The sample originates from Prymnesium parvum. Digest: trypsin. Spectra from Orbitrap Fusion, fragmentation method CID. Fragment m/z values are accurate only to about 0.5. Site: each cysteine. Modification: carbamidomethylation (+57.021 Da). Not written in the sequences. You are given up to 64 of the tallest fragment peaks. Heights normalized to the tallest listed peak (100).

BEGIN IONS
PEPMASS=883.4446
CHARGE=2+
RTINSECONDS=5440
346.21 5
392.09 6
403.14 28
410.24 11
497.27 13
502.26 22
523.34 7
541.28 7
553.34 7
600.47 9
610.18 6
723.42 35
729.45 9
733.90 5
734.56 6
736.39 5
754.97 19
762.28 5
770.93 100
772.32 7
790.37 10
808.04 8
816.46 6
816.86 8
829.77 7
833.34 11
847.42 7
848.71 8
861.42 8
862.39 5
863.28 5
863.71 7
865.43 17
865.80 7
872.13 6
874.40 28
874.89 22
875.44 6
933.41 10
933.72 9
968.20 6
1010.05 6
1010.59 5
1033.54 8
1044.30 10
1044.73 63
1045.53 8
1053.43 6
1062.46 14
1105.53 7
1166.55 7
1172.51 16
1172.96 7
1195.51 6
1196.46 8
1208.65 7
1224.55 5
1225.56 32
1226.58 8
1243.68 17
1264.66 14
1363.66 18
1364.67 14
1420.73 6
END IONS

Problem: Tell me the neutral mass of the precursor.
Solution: First m/z − 1.00728, then × 2: 1764.875 Da.

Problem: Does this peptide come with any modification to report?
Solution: Yes. Present: oxidation on M10.

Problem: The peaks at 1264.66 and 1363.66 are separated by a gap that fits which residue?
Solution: The gap equals 99.00 and corresponds to valine (V), which has a residue mass of 99.07.

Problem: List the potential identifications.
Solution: SVIGALYEGM[+15.9949]QVVGGGGR (confidence 0.99)

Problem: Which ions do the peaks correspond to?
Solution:
346.21	y4
403.14	y5
410.24	b5-H2O
502.26	y6
523.34	b6-H2O
541.28	b6
729.45	y8
733.90	y15^2
790.37	y16^2
833.34	b8
874.40	parent-H2O^2
933.41	y10
1062.46	y11
1225.56	y12
1226.58	y12 13C
1264.66	b12
1363.66	b13
1364.67	b13 13C
1420.73	b14

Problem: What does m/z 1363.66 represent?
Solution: m/z 1363.66 is due to b13, that is, the first 13 residues (SVIGALYEGMQVV), charge 1+.

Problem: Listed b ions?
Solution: b6, b8, b12, b13 and b14.

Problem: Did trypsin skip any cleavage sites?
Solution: No, none.

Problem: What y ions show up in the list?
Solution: y4, y5, y6, y8, y10, y11, y12, y15 and y16.